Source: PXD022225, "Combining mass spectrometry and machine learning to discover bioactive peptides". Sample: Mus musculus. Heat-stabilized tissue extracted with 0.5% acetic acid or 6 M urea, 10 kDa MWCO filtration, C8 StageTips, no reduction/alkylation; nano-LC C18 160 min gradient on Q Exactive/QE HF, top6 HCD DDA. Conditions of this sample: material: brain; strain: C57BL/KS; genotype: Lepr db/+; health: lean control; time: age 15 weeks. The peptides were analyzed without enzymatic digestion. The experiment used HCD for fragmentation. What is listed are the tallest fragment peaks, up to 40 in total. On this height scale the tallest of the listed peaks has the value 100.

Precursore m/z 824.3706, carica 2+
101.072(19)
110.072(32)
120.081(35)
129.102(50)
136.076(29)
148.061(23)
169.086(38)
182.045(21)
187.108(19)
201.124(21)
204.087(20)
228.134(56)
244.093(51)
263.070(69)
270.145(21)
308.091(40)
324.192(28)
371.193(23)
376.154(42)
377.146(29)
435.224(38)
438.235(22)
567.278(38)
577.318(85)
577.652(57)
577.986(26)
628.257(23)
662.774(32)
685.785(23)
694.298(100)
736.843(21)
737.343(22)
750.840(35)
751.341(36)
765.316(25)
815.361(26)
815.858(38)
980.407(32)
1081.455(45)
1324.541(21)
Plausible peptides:
1. (-17.03)-QVINETSQHHDDLE (confidence 0.99)
Modifications: cyclisation to pyroglutamate on the N-terminus
Error: +5.7 ppm
Intensity explained: 52%
Cleavages seen: 8 of 13
Labelled peaks: 148.061 y1; 628.257 y5; 765.316 y6; 980.407 y8; 1081.455 y9; 1324.541 y11; 662.774 y11++; 324.192 b3; 438.235 b4; 567.278 b5; 694.298 b12++; 750.840 b13++; 737.343 b7-H2O; 685.785 b12-NH3++; 815.361 prec-H2O++; 815.858 prec-NH3++; 228.134 internal-IN; 244.093 internal-NE; 101.072 imm Q; 110.072 imm H; 751.341 b13++ 13C